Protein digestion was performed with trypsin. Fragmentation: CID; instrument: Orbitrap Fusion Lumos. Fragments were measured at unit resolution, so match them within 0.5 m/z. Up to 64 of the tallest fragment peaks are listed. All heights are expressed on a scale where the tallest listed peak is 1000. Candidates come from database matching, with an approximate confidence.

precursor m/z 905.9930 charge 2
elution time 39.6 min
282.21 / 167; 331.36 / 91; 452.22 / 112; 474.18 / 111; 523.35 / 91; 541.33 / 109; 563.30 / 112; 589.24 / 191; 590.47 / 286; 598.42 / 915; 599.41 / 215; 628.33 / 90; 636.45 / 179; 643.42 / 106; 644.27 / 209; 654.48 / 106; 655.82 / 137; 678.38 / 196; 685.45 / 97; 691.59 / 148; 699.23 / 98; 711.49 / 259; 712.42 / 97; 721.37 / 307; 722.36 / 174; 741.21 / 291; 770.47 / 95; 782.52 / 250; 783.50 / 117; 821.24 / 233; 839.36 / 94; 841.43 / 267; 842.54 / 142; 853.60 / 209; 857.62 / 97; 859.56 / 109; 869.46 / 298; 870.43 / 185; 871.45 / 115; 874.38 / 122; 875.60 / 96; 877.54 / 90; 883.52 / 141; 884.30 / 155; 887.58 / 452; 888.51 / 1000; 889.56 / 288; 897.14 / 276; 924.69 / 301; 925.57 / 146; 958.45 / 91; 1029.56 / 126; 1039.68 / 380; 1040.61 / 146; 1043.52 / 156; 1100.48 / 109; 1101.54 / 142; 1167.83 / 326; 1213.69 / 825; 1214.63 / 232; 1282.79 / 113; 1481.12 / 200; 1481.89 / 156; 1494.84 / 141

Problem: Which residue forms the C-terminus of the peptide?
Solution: Lysine [K].

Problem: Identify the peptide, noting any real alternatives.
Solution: VAC[+57.0215]PTDKDAAALPAIVAK (0.99)

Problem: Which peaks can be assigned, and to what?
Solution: [(598.42, "y6"), (1213.69, "b12"), (887.58, "b8"), (1039.68, "y11"), (1167.83, "y12"), (924.69, "y10"), (869.46, "b8-H2O"), (741.21, "y15++"), (897.14, "precursor-H2O++"), (711.49, "y7"), (782.52, "y8"), (821.24, "y16++"), (1214.63, "b12 13C"), (599.41, "y6 13C"), (853.60, "y9"), (644.27, "b6"), (691.59, "b14++"), (1040.61, "y11 13C"), (925.57, "y10 13C"), (1494.84, "b15"), (1029.56, "b10"), (783.50, "y8 13C"), (1282.79, "y13"), (859.56, "a8"), (1100.48, "b11"), (712.42, "y7 13C"), (958.45, "b9")]

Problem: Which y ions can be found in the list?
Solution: y6, y7, y8, y9, y10, y11, y12, y13, y15 and y16.